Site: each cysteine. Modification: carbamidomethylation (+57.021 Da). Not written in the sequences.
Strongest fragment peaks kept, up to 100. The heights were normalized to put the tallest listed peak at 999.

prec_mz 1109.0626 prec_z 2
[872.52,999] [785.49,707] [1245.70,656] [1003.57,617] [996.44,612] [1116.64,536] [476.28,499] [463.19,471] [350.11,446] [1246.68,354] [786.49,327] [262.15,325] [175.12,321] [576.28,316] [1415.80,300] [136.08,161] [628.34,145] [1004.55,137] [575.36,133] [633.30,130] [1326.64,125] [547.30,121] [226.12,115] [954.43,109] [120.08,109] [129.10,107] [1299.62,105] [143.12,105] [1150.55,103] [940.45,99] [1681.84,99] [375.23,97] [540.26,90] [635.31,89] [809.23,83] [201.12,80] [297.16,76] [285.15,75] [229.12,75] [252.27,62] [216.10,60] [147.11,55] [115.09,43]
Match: AVNTNGDEGLELMSPIVTISR via the M+1 peak (60%); else AVNTN(deam)GDEGLELMSPIVTISR (25%)
Protein match: FRAS1-related extracellular matrix protein 2 (FREM2, Q5SZK8)
Neutral mass: 2216.111 Da (M+1 peak)
Annotation (best match):
143.12,a2
175.12,y1
201.12,internal VT
216.10,internal NT
262.15,y2
285.15,b3
375.23,y3
476.28,y4
575.36,y5
785.49,y7
872.52,y8
954.43,b10-NH3
1003.57,y9
1116.64,y10
1245.70,y11
1415.80,y13

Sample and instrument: Material from Homo sapiens was analysed. The protease here was trypsin. Dissociation method: HCD.